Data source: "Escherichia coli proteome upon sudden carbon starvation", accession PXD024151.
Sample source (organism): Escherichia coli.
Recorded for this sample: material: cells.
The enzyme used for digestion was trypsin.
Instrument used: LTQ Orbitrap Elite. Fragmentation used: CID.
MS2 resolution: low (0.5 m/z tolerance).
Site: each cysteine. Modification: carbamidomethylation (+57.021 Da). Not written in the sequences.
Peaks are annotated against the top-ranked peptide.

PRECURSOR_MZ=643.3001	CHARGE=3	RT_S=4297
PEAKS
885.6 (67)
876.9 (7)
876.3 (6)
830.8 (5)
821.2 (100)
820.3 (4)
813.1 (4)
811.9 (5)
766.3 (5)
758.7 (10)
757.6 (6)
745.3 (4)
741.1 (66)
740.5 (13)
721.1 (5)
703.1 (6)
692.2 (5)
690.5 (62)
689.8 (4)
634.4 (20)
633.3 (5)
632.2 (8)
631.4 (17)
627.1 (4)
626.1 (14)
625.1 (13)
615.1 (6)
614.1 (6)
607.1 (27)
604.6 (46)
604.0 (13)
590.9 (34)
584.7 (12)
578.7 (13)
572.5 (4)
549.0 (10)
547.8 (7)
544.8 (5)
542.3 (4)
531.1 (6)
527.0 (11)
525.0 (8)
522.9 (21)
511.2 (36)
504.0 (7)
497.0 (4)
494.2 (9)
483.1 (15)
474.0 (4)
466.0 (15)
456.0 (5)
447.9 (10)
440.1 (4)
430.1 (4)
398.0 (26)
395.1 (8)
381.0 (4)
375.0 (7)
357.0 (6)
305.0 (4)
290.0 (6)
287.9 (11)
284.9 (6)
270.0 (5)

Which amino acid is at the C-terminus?
Arginine, written R.

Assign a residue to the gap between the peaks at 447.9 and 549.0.
The peaks are 101.1 apart, matching threonine (T) with residue mass 101.0.

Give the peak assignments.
{"y(3) +AER": 375.0, "y(4) +E": 504.0, "y(6) +LK": 745.3, "y(8)(2+) +NA": 466.0, "y(9)(2+) +N": 522.9, "y(10)(2+) +Y": 604.6, "y(12)(2+) +TA": 690.5, "y(13)(2+) +T": 741.1, "y(13)(3+)": 494.2, "y(14)(2+) +C": 821.2, "y(15)(2+) +E": 885.6, "y(15)(3+)": 590.9, "b(3) +SAE": 287.9, "b(4) +C": 447.9, "b(5) +T": 549.0, "b(7) +TA": 721.1, "y(3)-H2O": 357.0, "b(3)-H2O": 270.0, "b(7)-H2O": 703.1}

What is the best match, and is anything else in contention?
SAECTTAYNNALKEAER
Probability: 0.99

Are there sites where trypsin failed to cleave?
1, located after K13.